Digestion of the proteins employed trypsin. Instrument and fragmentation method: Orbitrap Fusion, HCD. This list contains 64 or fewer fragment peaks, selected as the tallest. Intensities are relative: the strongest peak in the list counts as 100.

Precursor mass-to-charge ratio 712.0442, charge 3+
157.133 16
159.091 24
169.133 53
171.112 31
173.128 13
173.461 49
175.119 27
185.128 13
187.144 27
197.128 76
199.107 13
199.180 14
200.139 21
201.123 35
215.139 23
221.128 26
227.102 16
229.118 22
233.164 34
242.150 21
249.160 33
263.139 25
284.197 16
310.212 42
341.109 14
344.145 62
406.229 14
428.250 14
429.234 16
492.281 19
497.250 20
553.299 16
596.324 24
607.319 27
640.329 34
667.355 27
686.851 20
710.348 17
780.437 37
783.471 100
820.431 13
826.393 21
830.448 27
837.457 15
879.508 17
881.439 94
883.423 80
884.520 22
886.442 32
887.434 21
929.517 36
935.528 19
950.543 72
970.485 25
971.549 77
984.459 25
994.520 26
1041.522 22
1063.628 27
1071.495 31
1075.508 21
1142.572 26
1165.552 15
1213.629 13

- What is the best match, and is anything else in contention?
  - LGLPYHVVALSTGDASFTSAK - 99%

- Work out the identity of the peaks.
  - b2, 171.112
- y2-H2O, 200.139
- y2-NH3, 201.123
- b3, 284.197
- y4, 406.229
- internal PYHV, 497.250
- y5, 553.299
- y6, 640.329
- internal PYHVVA, 667.355
- b7, 780.437
- y8, 826.393
- b8, 879.508
- b9, 950.543
- y10, 984.459
- b10, 1063.628
- y11, 1071.495

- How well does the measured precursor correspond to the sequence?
  We calculate m/z 712.0441, so the error is +0.1 ppm.

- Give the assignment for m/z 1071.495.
  The identity of the m/z 1071.495 peak is y11: the last 11 residues (STGDASFTSAK), charge 1+.

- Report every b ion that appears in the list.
  b2, b3, b7, b8, b9 and b10.

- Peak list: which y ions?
  y4, y5, y6, y8, y10 and y11.